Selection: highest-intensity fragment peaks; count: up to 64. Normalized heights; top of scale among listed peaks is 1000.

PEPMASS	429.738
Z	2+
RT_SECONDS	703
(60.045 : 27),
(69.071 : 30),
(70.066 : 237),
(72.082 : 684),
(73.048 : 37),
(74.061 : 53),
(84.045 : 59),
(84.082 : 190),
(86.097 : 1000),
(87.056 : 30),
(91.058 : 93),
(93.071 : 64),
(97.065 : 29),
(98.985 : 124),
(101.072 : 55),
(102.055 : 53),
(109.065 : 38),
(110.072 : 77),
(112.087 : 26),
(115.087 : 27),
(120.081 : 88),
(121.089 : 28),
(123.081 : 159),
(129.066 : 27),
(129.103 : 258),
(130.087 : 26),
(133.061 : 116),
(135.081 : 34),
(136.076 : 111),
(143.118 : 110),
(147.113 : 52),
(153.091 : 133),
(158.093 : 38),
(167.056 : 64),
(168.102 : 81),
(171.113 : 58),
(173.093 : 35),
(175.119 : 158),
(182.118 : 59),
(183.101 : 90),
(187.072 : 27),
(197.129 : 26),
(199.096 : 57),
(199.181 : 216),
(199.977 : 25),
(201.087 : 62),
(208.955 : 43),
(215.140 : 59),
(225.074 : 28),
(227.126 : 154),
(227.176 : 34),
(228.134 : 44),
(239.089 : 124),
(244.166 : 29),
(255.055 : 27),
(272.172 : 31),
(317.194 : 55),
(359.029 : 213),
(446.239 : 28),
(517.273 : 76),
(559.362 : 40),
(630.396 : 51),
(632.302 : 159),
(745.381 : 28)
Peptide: LLDAEAAR
Conf.: 99%
Mods: none; Elemental formula: C36H63N11O13; Calculated mass: 857.4607 Da; Matched intensity: 31%; Bond coverage: 6 of 7; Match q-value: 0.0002; Observed mass: 857.461 Da
Marked peaks: 84.045 is Imm-E-H2O | 86.097 is Imm-L/I | 102.055 is Imm-E | 112.087 is Imm-R-NH3 | 158.093 is y1-NH3 | 175.119 is y1 | 199.181 is a2 | 227.176 is b2 | 317.194 is y3 | 446.239 is y4 | 517.273 is y5 | 632.302 is y6 | 745.381 is y7

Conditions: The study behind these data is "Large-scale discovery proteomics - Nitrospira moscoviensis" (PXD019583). The sample under study is from Nitrospira moscoviensis. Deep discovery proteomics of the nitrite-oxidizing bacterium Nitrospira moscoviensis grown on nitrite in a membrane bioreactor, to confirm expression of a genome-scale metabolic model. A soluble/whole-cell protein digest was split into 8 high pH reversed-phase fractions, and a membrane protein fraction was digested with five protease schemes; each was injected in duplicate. Conditions of this sample: strain: M-1; genome: NZ_CP011801.1; material: cells; medium: NOB mineral salts medium with nitrite; setting: membrane bioreactor, steady state; extract: membrane protein fraction (DDM solubilised). Cleavage enzyme: trypsin. Acquisition instrument: Q Exactive.